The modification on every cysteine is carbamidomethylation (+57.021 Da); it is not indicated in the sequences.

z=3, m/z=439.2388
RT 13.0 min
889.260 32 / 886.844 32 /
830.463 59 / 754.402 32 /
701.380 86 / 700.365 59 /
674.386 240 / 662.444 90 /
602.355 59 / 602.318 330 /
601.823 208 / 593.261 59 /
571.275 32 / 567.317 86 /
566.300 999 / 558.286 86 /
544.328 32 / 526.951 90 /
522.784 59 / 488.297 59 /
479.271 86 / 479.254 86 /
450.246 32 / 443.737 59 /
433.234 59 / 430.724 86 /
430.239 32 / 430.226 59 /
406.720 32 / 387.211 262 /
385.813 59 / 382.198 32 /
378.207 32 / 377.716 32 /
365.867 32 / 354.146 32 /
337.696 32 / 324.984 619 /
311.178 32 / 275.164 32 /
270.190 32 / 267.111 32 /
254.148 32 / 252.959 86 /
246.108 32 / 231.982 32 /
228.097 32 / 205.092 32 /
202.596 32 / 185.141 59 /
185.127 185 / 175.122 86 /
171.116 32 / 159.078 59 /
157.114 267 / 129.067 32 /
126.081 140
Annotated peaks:
mz,ion
175.12,y1
488.30,y4
602.36,y5
701.38,y6
443.74,y8++
479.27,y9++
522.78,y10++
566.30,y11++
601.82,y12++
185.13,b2
430.23,b5
406.72,y7-NH3++
254.15,b3-H2O
433.23,parent-H2O+++
228.10,internal-ASS-H2O
246.11,internal-ASS
Top hit: LASSAGQVNGKQR
Confidence in the match: firm, 99%
Modifications: none | Elemental formula: C53H94N20O19 | Theoretical neutral mass: 1314.7004 Da | Cleavages seen: 9 of 12 | Precursor neutral mass: 1314.695 Da

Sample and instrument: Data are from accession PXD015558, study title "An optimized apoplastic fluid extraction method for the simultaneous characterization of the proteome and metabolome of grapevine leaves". In terms of species, the sample is from Vitis vinifera. Experimental condition: material: leaf apoplastic fluid; extract: apoplastic proteins, methanol/ammonium acetate precipitated, in-gel trypsin digest. The peptides come from proteins digested with trypsin. Analysis was carried out on TripleTOF 6600.